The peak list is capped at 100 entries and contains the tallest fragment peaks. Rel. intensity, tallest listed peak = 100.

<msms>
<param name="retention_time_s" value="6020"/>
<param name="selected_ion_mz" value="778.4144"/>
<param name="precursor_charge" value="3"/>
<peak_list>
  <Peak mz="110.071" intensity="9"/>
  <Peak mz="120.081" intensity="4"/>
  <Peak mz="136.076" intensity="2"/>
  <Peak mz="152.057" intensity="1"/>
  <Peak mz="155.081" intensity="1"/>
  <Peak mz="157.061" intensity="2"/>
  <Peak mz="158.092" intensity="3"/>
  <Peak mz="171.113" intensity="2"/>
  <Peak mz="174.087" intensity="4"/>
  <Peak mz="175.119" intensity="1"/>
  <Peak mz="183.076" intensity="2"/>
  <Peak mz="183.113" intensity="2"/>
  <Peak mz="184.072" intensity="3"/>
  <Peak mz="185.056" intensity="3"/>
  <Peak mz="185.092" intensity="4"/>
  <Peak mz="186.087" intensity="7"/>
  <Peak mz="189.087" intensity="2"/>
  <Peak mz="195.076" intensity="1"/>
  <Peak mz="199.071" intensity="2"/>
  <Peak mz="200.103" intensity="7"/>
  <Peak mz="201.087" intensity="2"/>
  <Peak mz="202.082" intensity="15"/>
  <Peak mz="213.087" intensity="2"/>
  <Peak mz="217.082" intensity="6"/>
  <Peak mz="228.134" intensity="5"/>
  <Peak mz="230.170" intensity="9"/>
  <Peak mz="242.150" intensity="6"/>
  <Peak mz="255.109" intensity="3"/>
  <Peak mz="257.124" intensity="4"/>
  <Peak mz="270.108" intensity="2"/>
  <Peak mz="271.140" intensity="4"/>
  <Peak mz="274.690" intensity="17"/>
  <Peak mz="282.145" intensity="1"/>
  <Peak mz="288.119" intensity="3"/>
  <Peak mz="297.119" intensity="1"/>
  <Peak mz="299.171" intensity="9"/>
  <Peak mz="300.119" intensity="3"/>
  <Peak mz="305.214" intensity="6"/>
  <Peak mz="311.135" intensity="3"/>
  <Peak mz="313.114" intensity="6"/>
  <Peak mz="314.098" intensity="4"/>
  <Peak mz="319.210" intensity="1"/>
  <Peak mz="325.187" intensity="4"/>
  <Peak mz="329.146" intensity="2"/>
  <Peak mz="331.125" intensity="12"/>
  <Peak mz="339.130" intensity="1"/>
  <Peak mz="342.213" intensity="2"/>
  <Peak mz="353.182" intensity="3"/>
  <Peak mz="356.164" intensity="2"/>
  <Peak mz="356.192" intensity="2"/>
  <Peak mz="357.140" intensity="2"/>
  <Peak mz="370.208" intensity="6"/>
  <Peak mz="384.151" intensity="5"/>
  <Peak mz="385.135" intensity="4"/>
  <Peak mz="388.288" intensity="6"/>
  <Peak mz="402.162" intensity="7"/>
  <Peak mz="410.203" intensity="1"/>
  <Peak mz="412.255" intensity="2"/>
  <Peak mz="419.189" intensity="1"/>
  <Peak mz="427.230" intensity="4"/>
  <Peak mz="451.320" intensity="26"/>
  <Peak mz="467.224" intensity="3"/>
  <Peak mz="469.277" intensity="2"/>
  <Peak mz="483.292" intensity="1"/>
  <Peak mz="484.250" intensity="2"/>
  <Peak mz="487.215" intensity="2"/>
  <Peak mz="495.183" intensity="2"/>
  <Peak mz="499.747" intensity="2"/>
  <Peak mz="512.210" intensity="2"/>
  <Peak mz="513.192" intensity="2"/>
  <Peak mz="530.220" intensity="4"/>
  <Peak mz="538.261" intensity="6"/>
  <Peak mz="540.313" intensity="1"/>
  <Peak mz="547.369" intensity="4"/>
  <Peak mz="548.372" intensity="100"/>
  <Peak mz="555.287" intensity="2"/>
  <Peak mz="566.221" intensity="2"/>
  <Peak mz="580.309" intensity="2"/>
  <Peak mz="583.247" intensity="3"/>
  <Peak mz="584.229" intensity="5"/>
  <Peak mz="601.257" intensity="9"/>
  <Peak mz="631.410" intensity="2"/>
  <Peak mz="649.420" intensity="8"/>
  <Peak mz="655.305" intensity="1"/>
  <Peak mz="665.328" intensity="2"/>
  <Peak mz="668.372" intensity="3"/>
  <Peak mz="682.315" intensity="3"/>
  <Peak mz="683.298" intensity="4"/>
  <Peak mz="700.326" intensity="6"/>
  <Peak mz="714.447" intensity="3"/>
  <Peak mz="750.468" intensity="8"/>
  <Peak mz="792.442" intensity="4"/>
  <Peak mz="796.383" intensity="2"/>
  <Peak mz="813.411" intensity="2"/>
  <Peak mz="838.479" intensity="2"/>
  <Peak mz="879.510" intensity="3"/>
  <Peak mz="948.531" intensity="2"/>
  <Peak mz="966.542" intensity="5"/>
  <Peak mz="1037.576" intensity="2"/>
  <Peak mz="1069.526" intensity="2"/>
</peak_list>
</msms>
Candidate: NSEAQAVIQGALNASETTPK[TMTpro] (prob. 99%)
Chemical formula: C92[13C]7H166N26[15N]2O36
Precursor error: +0.8 ppm
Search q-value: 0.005
Taxon: Homo sapiens
Stretches of unproven order: N1-S2, Q9-G10, L12-N13
Assignments: int. QG-CO 158.092 | int. AV 171.113 | a2 174.087 | int. EA-H2O 183.076 | b2-H2O 184.072 | b2-NH3 185.056 | int. QG 186.087 | int. SE-CO 189.087 | int. SE-H2O 199.071 | int. AQ 200.103 | int. EA 201.087 | b2 202.082 | int. SE 217.082 | int. LN 228.134 | int. IQ 242.150 | int. QGA 257.124 | int. SEA-H2O 270.108 | int. AQA 271.140 | y2++ 274.690 | int. SEA 288.119 | int. QAV 299.171 | intact tag 305.214 | int. EAQ-H2O 311.135 | b3-H2O 313.114 | b3-NH3 314.098 | int. EAQ 329.146 | b3 331.125 | int. GALN 356.192 | int. AQAV 370.208 | b4-H2O 384.151 | b4-NH3 385.135 | b4 402.162 | int. QAVI 412.255 | y1 451.320 | b5-H2O 512.210 | b5-NH3 513.192 | b5 530.220 | y2 548.372 | b6-H2O 583.247 | b6-NH3 584.229 | b6 601.257 | y3-H2O 631.410 | y3 649.420 | y10++ 668.372 | b7-H2O 682.315 | b7-NH3 683.298 | b7 700.326 | y4 750.468 | b8-NH3 796.383 | b8 813.411 | y5 879.510 | y6-H2O 948.531 | y6 966.542 | y7 1037.576 | b11 1069.526

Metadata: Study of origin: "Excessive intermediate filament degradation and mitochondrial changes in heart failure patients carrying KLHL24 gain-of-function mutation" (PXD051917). Sample from Homo sapiens. The enzyme used for digestion was trypsin. Data were collected with HCD fragmentation on Orbitrap Exploris 480.